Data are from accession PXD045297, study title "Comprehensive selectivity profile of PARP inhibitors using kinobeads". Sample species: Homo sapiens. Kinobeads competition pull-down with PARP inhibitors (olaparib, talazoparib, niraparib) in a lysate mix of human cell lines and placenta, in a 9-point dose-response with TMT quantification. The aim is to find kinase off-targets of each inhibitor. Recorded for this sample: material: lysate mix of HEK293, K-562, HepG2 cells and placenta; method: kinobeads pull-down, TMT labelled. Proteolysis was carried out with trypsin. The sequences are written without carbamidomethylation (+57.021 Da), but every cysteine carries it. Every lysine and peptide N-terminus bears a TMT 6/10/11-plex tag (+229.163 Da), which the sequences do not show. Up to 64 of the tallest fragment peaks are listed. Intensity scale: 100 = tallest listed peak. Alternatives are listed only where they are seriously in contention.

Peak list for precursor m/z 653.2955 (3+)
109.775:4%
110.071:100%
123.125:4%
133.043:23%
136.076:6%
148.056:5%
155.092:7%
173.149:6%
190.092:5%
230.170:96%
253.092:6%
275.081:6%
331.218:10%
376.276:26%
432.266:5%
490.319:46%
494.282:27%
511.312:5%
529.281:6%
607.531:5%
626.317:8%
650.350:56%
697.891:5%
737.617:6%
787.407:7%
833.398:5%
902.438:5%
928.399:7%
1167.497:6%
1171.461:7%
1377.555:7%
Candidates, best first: {"TYCCNQDHCNK": "99%"}
PTMs: only the fixed ones
Precursor mass error: +0.0 ppm
Backbone bonds with an ion: 7 of 10
Protein: TGF-beta receptor type-1 (TGFBR1, P36897)
Peak labels: 110.071: immonium H, 133.043: immonium C(cam), 136.076: immonium Y, 230.170: whole tag, 253.092: internal DH, 275.081: internal CN, 331.218: b1, 376.276: y1, 490.319: y2, 494.282: b2, 626.317: a3, 650.350: y3, 787.407: y4, 902.438: y5, 1171.461: b7